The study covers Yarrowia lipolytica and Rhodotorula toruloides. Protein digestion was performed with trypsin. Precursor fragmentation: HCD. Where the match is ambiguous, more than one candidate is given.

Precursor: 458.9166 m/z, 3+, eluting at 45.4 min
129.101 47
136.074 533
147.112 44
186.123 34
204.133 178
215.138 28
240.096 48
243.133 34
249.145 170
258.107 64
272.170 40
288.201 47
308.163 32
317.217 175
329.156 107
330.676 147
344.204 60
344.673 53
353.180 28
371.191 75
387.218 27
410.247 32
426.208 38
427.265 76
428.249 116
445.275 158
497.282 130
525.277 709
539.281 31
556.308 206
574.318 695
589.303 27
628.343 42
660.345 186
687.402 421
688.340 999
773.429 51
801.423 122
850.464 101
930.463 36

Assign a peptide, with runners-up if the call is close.
1. DGRPVYIEQLGK [99%]

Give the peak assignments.
147.112 y1
204.133 y2
317.217 y3
445.275 y4
574.318 y5
687.402 y6
344.204 y6^2
850.464 y7
329.156 b3
426.208 b4
525.277 b5
688.340 b6
344.673 b6^2
801.423 b7
930.463 b8
129.101 y1-H2O
186.123 y2-H2O
427.265 y4-H2O
428.249 y4-NH3
556.308 y5-H2O
497.282 a5
660.345 a6
773.429 a7
215.138 internal IE-CO
240.096 internal EQ-H2O
243.133 internal IE
258.107 internal EQ
353.180 internal IEQ-H2O
371.191 internal IEQ
410.247 internal GRPV
136.074 immonium Y

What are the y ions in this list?
y1, y2, y3, y4, y5, y6 and y7.